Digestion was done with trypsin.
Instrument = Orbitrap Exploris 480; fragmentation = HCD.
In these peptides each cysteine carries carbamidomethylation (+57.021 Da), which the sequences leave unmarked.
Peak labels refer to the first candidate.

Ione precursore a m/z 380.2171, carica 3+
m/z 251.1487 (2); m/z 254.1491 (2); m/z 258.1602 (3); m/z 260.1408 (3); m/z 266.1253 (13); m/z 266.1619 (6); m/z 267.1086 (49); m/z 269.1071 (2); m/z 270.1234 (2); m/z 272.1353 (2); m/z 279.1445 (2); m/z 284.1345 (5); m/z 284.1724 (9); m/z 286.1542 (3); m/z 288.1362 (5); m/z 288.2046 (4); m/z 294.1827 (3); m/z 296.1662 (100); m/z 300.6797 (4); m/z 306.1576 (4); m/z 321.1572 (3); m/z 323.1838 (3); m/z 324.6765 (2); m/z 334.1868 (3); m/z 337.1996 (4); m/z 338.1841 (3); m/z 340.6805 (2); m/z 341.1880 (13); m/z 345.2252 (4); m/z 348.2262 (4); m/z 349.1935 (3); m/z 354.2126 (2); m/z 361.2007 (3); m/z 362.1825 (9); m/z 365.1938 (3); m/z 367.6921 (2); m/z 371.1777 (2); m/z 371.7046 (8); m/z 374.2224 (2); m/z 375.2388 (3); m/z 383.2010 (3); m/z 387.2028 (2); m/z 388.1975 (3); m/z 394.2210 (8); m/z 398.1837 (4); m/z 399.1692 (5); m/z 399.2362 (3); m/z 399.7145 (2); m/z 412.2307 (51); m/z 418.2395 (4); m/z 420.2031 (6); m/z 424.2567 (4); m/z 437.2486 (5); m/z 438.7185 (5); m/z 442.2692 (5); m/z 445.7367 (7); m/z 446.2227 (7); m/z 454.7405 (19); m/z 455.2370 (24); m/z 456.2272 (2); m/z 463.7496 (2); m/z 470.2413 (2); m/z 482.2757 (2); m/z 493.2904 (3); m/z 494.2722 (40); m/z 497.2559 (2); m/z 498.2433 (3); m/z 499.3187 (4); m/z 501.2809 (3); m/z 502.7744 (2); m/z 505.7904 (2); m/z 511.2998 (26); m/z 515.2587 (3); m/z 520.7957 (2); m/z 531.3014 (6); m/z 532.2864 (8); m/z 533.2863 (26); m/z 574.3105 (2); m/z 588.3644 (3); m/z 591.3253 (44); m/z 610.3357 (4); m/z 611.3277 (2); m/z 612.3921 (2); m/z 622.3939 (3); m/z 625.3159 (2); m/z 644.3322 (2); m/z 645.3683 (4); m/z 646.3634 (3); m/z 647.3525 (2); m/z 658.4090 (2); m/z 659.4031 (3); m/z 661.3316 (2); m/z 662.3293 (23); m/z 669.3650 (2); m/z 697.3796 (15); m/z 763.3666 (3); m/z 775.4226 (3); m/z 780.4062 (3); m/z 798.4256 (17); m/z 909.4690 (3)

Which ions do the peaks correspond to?
284.1724 -> y2; 412.2307 -> y4; 511.2998 -> y5; 697.3796 -> y6; 349.1935 -> y6²⁺; 798.4256 -> y7; 399.7145 -> y7²⁺; 463.7496 -> y8²⁺; 442.2692 -> b4; 266.1619 -> y2-H2O; 323.1838 -> y3-H2O; 394.2210 -> y4-H2O; 494.2722 -> y5-NH3; 340.6805 -> y6-NH3²⁺; 909.4690 -> y8-NH3; 454.7405 -> y8-H2O²⁺; 455.2370 -> y8-NH3²⁺; 424.2567 -> b4-H2O; 610.3357 -> b5-H2O; 611.3277 -> b5-NH3; 266.1253 -> internal AGH; 365.1938 -> internal VAGH; 387.2028 -> internal TWV; 515.2587 -> internal QTWV

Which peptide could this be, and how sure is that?
1. VIQTWVAGHK (confidence 99%)

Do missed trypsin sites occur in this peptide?
None.